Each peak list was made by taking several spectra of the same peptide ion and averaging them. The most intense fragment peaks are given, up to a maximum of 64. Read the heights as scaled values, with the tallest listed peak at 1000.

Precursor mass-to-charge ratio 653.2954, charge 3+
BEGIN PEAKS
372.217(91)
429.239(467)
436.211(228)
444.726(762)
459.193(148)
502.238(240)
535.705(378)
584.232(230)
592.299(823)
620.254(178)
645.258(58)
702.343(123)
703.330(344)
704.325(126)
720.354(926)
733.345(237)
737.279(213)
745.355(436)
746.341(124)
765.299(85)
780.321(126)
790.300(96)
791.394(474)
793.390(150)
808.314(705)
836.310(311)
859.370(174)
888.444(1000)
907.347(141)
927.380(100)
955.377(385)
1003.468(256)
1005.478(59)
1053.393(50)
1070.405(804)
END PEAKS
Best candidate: YASHYDAFDPAQYGPQK [high, 99%]
Cleavages seen: 10 of 16 | Stretches of unproven order: Y1-H4, Y5-D6, P15-K17
Fragment ions:
  372.217 y3
  429.239 y4
  436.211 y8-NH3++
  444.726 y8++
  459.193 b4
  502.238 y9++
  535.705 b9++
  584.232 b10++
  592.299 y5
  703.330 y6-NH3
  704.325 y6-NH3 isotope
  720.354 y6
  737.279 b6
  780.321 a7
  790.300 b7-H2O
  791.394 y7
  808.314 b7
  888.444 y8
  927.380 a8
  955.377 b8
  1003.468 y9
  1070.405 b9

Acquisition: The material is from Zea mays. Precursors were fragmented using CID.